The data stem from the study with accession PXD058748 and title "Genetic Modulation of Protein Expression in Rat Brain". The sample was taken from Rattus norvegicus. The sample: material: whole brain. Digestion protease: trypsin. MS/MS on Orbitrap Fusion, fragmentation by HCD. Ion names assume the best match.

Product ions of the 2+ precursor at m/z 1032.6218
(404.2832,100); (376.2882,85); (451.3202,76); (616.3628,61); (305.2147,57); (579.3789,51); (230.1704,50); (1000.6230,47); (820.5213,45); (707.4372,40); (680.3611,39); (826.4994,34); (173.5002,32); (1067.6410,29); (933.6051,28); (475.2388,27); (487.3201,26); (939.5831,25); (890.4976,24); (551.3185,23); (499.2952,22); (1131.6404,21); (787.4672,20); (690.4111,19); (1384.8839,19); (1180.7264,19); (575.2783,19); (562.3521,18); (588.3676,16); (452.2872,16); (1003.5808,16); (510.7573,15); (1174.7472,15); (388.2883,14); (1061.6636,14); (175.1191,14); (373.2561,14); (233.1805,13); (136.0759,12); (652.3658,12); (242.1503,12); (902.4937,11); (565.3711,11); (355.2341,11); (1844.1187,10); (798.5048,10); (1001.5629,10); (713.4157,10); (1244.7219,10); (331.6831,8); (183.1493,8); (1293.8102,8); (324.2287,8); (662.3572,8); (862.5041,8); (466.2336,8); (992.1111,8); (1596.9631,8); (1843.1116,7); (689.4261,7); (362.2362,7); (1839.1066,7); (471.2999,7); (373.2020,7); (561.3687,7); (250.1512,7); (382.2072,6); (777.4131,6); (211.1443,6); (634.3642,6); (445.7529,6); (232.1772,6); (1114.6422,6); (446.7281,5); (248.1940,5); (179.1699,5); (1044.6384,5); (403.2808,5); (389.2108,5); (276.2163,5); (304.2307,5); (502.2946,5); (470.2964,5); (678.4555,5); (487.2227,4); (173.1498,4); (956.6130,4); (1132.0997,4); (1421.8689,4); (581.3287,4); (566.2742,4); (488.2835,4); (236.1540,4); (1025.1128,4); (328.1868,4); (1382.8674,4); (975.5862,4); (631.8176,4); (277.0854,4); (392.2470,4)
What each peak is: 451.3202 (y1), 579.3789 (y2), 707.4372 (y3), 820.5213 (y4), 933.6051 (y5), 1061.6636 (y6), 1174.7472 (y7), 1384.8839 (y9), 404.2832 (b1), 551.3185 (b2), 680.3611 (b3), 777.4131 (b4), 890.4976 (b5), 1003.5808 (b6), 1131.6404 (b7), 1244.7219 (b8), 561.3687 (y2-H2O), 562.3521 (y2-NH3), 689.4261 (y3-H2O), 690.4111 (y3-NH3), 1044.6384 (y6-NH3), 1596.9631 (y11-CH4SO), 487.3201 (b2-CH4SO), 616.3628 (b3-CH4SO), 713.4157 (b4-CH4SO), 826.4994 (b5-CH4SO), 939.5831 (b6-CH4SO), 1067.6410 (b7-CH4SO), 1180.7264 (b8-CH4SO), 1293.8102 (b9-CH4SO), 1421.8689 (b10-CH4SO), 376.2882 (a1), 652.3658 (a3), 862.5041 (a5), 975.5862 (a6), 1000.6230 (precursor-CH4SO(2+)), 183.1493 (internal PI-CO), 211.1443 (internal PI), 242.1503 (internal LQ), 277.0854 (internal M[Oxidation]E), 324.2287 (internal PIL), 355.2341 (internal ILQ), 452.2872 (internal PILQ), 487.2227 (internal M[Oxidation]EPI), 565.3711 (internal PILQI), 678.4555 (internal PILQIL), 305.2147 (whole tag)
Best candidate: [TMTpro]-VM[Oxidation]EPILQILQQK[TMTpro]
Est. probability: 99%
PTMs: a TMTpro tag on the N-terminus, oxidation on M2 and a TMTpro tag on K12 | Precursor mass error: -0.9 ppm | Intensity explained: 69% | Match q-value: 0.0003 | Protein match: Phosphatidylinositol 4-kinase alpha (Pi4ka, O08662) | Neutral mass: 2063.229 Da